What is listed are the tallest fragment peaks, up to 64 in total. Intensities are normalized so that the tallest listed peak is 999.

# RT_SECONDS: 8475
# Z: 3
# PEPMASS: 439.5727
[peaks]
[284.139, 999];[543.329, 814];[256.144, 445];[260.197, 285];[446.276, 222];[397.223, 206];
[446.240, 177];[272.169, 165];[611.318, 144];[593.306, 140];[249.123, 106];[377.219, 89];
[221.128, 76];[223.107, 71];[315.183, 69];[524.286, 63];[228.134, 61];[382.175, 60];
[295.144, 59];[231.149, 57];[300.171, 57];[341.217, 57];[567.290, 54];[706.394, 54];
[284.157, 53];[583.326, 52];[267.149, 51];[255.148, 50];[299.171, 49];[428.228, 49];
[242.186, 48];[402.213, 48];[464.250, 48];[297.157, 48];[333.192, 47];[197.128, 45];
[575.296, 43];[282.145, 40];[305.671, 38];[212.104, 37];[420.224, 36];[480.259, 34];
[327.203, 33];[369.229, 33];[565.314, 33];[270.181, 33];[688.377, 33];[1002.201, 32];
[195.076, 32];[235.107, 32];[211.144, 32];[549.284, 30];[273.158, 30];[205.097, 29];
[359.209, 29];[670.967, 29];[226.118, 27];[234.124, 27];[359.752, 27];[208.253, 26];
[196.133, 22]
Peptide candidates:
1) KTFFSYPWIK (confidence 99%)
Modified residues: none | Molecular formula: C68H93N13O14 | Calculated mass: 1315.6965 Da | Precursor mass error: -0.2 ppm | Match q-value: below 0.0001 | Source protein: Magnesium-protoporphyrin IX monomethyl ester oxidative cyclase, 66 kDa subunit (bchE, H2VFK1) | Location: 432-441 | Protein's organism: Chlorobaculum tepidum | Residues the ladder does not order: K1-F3, I9-K10
Fragment assignments: 260.197 is y2, 446.276 is y3, 543.329 is y4, 272.169 is y4^2, 706.394 is y5, 377.219 is b3, 524.286 is b4, 611.318 is b5, 242.186 is y2-H2O, 359.209 is b3-H2O, 593.306 is b5-H2O, 297.157 is b5-H2O^2, 583.326 is a5, 382.175 is int FFS, 397.223 is int PWI

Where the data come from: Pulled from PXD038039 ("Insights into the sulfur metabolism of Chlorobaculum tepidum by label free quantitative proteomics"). Derived from Chlorobaculum tepidum TLS. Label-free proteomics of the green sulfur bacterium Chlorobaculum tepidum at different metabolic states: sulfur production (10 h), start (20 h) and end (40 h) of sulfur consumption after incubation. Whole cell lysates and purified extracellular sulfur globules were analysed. Enzymatic digestion was performed using trypsin. Fragmented by HCD.